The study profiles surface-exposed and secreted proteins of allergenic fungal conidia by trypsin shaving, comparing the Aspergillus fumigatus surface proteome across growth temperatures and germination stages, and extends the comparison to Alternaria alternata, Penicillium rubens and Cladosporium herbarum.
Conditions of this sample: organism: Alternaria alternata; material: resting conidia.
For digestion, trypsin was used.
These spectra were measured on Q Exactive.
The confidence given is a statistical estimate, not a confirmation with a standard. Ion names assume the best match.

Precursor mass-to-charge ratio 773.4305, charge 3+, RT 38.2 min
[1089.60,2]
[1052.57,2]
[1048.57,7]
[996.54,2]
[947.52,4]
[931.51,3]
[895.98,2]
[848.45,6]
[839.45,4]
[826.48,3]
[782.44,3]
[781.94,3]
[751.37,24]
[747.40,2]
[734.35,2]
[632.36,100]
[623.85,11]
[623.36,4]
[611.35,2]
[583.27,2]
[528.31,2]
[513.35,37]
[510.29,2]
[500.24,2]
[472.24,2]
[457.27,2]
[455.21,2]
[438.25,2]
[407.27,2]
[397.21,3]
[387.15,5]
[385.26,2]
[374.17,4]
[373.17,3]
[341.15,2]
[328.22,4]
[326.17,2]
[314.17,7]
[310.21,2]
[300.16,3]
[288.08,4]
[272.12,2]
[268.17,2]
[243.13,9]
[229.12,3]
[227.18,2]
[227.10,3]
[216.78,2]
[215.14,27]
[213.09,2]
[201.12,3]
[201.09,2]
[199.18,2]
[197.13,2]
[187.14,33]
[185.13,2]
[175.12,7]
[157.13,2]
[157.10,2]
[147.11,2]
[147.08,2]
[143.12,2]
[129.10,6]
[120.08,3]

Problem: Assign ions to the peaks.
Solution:
157.13: AI-CO internal
175.12: y1
185.13: AI internal
187.14: a2
197.13: b2-H2O
199.18: LL-CO internal
201.09: EA internal
201.12: ID-CO internal
213.09: DP internal
215.14: b2
227.18: LL internal
229.12: ID internal
243.13: LE internal
300.16: AID internal
310.21: b3-H2O
314.17: LEA internal
326.17: IDP internal
328.22: b3
385.26: y3
397.21: AIDP internal
438.25: PPSR internal
457.27: b4
510.29: b5-H2O
513.35: y4
528.31: b5
611.35: y5-NH3
623.36: y11-H2O^2
623.85: y11-NH3^2
632.36: y11^2
781.94: y14^2
782.44: y14^2 isotope
826.48: y7
839.45: y15^2
895.98: y16^2
931.51: y17^2
1052.57: y19^2

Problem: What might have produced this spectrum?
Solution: TLLEAIDAIDPPSRPTDKPLR
Conf.: confident

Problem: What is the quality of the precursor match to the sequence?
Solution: The calculated m/z is 773.4287, so the error is +2.4 ppm.

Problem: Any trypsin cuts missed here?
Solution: None were missed.